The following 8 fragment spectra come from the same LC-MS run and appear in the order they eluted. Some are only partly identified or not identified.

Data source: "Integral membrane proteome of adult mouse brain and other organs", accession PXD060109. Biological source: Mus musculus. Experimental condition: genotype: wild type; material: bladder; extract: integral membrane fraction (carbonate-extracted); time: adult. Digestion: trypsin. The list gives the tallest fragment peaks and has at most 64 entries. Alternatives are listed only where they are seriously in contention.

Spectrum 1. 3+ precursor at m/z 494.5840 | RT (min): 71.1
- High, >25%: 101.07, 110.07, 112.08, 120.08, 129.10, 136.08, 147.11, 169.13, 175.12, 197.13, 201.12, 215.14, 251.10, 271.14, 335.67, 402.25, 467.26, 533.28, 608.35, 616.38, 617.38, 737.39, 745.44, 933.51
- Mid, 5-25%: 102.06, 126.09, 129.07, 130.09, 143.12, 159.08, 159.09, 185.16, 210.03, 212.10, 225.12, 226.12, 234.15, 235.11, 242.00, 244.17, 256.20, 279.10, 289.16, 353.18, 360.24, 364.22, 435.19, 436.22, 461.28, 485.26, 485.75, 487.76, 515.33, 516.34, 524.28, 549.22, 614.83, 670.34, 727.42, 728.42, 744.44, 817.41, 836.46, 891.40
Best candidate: DYK(+27.99)NPVEFTGKR, probability 0.50; else (+27.99)-DYKNPVEFTGKR, probability 0.40
Species: Mus musculus
Labelled peaks under the best match:
102.06,immonium E
120.08,immonium F
136.08,immonium Y
175.12,y1
251.10,a2
279.10,b2
360.24,y3
435.19,b3
461.28,y4
467.26,y8^2+
524.28,y9^2+
549.22,b4
608.35,y5
737.39,y6
836.46,y7
933.51,y8

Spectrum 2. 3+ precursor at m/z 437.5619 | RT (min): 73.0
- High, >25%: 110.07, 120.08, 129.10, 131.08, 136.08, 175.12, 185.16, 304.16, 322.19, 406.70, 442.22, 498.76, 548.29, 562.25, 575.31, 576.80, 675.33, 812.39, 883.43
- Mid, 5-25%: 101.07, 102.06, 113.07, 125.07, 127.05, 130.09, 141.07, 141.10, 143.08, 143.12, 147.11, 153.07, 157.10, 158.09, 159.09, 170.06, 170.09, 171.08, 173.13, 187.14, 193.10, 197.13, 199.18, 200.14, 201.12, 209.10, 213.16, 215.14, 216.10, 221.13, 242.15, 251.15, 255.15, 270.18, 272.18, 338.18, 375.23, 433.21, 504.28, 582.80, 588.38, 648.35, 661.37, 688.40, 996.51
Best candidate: (+57.02)-TGVLAHLEEER, probability 0.75
Labelled peaks:
102.06,immonium E
110.07,immonium H
129.10,int GV-CO
131.08,a1
157.10,int GV
158.09,y1-NH3
175.12,y1
185.16,int VL-CO
209.10,int AH
213.16,int VL
216.10,b2
251.15,int HL
270.18,int GVL
304.16,y2
322.19,int LAH
406.70,y6^2+
433.21,y3
442.22,y7^2+
498.76,y8^2+
548.29,y9^2+
562.25,y4
576.80,y10^2+
675.33,y5
812.39,y6
883.43,y7
996.51,y8

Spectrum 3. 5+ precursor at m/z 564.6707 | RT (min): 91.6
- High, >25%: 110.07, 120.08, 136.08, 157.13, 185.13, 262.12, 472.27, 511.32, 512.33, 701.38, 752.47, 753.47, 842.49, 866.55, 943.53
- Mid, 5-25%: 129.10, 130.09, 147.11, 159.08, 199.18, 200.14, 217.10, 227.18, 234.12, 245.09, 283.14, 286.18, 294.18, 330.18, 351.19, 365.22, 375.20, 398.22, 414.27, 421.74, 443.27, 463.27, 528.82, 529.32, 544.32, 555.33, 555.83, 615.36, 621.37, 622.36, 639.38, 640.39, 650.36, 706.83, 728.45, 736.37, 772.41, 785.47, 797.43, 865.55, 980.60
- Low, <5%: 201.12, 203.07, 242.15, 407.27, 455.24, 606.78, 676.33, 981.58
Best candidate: YFSDTGGSDKHLVTVN(+0.98)GMHAPGLC(+57.02)VR, probability 0.50
Labelled peaks:
110.07,immonium H
120.08,immonium F
136.08,immonium Y
283.14,a2
351.19,y6^2+
455.24,y8^2+
606.78,y11^2+
701.38,y6
706.83,y13^2+
772.41,y7

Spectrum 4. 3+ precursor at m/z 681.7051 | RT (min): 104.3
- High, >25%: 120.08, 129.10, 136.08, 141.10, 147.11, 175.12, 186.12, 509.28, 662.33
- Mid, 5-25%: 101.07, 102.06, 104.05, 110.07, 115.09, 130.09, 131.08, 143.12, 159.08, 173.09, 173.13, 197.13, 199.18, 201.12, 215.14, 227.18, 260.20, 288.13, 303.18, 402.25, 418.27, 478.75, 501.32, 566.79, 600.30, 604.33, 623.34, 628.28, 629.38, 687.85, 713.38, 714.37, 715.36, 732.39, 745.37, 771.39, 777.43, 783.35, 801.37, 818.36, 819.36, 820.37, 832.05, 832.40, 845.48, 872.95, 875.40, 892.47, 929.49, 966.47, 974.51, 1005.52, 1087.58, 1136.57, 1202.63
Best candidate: (+57.02)-KLEGDLKDLELQADSAIK, probability 0.60; else K(+57.02)LEGDLKDLELQADSAIK, probability 0.25
Species: Mus musculus
Labelled peaks under the best match:
101.07,immonium Q
102.06,immonium E
129.10,y1-H2O
130.09,y1-NH3
141.10,b2-H2O^2+
147.11,y1
186.12,b1
201.12,y4-NH3^2+
260.20,y2
418.27,y4
478.75,b8^2+
600.30,b5
604.33,y6
713.38,b6
714.37,y7-H2O
715.36,y7-NH3
732.39,y7
845.48,y8
872.95,y16^2+
929.49,y17^2+
974.51,y9
1202.63,y11

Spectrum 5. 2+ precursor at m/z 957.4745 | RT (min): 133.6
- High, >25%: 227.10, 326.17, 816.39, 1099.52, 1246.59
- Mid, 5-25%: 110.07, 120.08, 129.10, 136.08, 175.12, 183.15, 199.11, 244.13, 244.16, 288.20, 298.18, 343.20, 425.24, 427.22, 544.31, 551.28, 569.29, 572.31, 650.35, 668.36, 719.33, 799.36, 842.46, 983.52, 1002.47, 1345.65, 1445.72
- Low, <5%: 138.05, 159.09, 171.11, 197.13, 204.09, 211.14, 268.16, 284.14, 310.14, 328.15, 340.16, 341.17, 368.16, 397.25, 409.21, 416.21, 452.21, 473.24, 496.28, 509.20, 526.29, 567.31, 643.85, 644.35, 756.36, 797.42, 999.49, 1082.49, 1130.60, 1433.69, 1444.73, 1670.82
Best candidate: AATPEVVFPWPPLC(+71.04)C(+57.02)R, probability 0.90
PTMs: propionamide on C14 and carbamidomethylation on C15
Formula: C88H132N22O22S2
Mass error: +0.9 ppm
Species: Mus musculus
Order not shown by the fragments: A1-T3, P4-E5, P12-L13, C14-C15
Labelled peaks:
120.08,immonium F
159.09,immonium W
171.11,int TP-CO
175.12,y1
183.15,int PL-CO
199.11,int TP
211.14,int PL
227.10,int PE
244.13,b3
310.14,int TPE-H2O
326.17,int PEV
328.15,int TPE
425.24,int PEVV
427.22,int TPEV
452.21,b5-H2O
509.20,y3
551.28,b6-H2O
569.29,b6
572.31,int PEVVF
650.35,b7-H2O
668.36,b7
719.33,y5
797.42,b8-H2O
799.36,y6-NH3
816.39,y6
1002.47,y7
1082.49,y8-NH3
1099.52,y8
1246.59,y9
1345.65,y10
1444.73,y11
1445.72,y11 iso1
1670.82,y13

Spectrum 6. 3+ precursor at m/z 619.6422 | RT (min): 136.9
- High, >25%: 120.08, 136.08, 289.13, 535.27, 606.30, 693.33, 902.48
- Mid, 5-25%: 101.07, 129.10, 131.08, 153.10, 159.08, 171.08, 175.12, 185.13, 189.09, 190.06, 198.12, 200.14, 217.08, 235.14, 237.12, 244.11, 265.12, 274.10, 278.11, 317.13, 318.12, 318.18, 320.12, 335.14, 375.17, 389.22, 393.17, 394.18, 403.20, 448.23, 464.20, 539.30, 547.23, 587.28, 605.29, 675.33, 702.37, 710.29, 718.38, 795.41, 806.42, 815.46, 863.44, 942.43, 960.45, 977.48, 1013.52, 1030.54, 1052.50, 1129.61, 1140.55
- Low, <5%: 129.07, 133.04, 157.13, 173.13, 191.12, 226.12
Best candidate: (+57.02)-C(+57.02)VFTYVQSLYNHLR, probability 0.70
Labelled peaks:
101.07,immonium Q
120.08,immonium F
133.04,immonium C(cam)
136.08,immonium Y
175.12,y1
190.06,a1
289.13,a2
317.13,b2
464.20,b3
539.30,y4
547.23,b4-H2O
702.37,y5
710.29,b5-H2O
815.46,y6
902.48,y7
1013.52,y8-NH3
1030.54,y8
1129.61,y9

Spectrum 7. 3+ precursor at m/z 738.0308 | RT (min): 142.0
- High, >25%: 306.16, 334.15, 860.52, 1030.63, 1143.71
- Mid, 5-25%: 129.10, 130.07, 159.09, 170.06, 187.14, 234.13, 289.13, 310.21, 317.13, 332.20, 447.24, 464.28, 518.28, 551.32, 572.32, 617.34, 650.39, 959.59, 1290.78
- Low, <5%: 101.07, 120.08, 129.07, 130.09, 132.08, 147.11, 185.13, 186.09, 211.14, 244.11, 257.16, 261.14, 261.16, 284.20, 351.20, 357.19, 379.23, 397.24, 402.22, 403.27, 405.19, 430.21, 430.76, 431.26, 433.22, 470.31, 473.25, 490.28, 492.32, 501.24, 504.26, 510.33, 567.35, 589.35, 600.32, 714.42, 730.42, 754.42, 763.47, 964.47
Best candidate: no confident match

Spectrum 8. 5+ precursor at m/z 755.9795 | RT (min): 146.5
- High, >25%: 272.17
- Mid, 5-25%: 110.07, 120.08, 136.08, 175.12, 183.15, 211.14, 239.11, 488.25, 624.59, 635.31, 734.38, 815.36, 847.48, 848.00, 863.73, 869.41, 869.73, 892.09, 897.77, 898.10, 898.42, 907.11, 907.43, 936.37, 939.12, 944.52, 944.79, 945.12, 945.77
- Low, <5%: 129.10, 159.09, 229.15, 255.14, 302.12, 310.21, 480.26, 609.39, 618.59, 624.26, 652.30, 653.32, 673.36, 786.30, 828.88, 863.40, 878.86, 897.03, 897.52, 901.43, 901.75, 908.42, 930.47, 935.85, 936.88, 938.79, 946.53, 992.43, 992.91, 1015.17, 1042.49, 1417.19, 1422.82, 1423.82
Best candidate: HTIQGDYIDTMEEIADLVGVRPNILPLVFTDPR with a calcium ion in place of two protons (+37.947 Da) (unlocalised), probability 0.40
Labelled peaks:
110.07,immonium H
120.08,immonium F
136.08,immonium Y
175.12,y1
183.15,int LP-CO
211.14,int LP
239.11,b2
255.14,y2-NH3
272.17,y2
310.21,int PLV
480.26,b4
488.25,y4
635.31,y5
652.30,b6
673.36,int PLVFTD
734.38,y6
786.30,b13^2+
815.36,b7
869.41,b23^3+
897.03,y16^2+
897.52,y16^2+ iso1
907.11,b24^3+
944.52,y8
944.79,b25^3+
945.12,b25^3+ iso1
992.43,b17^2+